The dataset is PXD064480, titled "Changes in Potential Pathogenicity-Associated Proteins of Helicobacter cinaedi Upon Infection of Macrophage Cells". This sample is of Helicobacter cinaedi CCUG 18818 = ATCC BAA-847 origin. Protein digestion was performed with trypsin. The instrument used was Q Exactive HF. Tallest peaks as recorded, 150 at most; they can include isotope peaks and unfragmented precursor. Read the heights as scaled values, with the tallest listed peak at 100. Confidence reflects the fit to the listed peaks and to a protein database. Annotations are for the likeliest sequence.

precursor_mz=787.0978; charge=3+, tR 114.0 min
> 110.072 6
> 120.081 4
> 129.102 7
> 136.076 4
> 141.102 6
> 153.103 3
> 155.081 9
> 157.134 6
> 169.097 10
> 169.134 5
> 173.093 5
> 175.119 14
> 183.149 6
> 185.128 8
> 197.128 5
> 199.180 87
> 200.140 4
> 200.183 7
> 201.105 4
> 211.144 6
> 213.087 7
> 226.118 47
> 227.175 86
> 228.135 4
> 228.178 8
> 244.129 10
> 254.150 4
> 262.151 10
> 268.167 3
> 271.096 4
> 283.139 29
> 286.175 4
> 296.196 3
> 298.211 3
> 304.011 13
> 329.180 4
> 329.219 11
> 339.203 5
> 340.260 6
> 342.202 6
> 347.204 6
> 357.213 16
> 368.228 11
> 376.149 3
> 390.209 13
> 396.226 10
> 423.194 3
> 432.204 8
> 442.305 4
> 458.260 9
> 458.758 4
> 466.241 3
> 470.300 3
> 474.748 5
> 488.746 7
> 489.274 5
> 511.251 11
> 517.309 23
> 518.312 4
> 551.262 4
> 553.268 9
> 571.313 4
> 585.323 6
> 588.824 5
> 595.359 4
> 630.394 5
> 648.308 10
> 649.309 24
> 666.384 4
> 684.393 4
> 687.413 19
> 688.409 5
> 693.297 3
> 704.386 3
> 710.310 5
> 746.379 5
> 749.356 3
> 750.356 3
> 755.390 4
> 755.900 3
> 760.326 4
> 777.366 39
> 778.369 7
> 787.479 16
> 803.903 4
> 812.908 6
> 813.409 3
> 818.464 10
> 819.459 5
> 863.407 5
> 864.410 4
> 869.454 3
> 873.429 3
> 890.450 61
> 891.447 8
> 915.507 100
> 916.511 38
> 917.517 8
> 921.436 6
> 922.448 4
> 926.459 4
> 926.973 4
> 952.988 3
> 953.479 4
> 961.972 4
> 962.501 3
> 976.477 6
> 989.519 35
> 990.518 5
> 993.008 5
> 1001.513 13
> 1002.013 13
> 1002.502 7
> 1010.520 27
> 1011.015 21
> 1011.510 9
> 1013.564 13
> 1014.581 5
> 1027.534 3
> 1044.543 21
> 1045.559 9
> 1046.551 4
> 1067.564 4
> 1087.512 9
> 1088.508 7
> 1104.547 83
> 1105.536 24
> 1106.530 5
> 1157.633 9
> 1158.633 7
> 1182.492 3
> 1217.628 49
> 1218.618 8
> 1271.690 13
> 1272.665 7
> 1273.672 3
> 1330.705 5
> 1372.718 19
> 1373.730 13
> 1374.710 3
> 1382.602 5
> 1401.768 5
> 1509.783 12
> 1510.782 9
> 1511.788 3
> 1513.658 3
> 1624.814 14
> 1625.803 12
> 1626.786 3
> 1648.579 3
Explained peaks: 110.072 (immonium H) | 175.119 (y1) | 199.180 (a2) | 200.183 (a2 isotope) | 227.175 (b2) | 228.135 (int GIG) | 228.178 (b2 isotope) | 268.167 (int IAT-H2O) | 283.139 (int PAN) | 286.175 (int IAT) | 329.180 (int TNL) | 340.260 (b3) | 347.204 (y3) | 396.226 (int IPAN) | 458.260 (y9²⁺) | 458.758 (y9²⁺ isotope) | 466.241 (int HTNL) | 511.251 (int PANIN[+0.9840]) | 517.309 (y5) | 518.312 (y5 isotope) | 630.394 (y6) | 648.308 (int PANIN[+0.9840]H) | 687.413 (y7) | 746.379 (y14-H2O²⁺) | 755.390 (y14²⁺) | 803.903 (y15-H2O²⁺) | 812.908 (y15²⁺) | 813.409 (y15²⁺ isotope) | 818.464 (y8) | 869.454 (y16²⁺) | 915.507 (y9) | 916.511 (y9 isotope) | 917.517 (y9 2nd isotope) | 926.459 (y17²⁺) | 952.988 (y18-H2O²⁺) | 1001.513 (y19-H2O²⁺) | 1002.013 (y19-H2O²⁺ isotope) | 1010.520 (y19²⁺) | 1011.015 (y19²⁺ isotope) | 1011.510 (y19²⁺ 2nd isotope) | 1027.534 (y10-NH3) | 1044.543 (y10) | 1157.633 (y11) | 1158.633 (y11 isotope) | 1271.690 (y12) | 1372.718 (y13) | 1373.730 (y13 isotope) | 1509.783 (y14) | 1510.782 (y14 isotope) | 1511.788 (y14 2nd isotope) | 1624.814 (y15)
Candidate peptides:
#1 LIIPANIN[+0.9840]HTNLEPMGIGIATR, probability 98%
Mods: deamidation on N8
Chemical formula: C104H175N29O31S
Cleavages seen: 17 of 21
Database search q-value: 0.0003
From protein: Phosphomethylpyrimidine synthase (thiC, A0AAI8MNZ5)
Location: 58-79
Taxon: Helicobacter cinaedi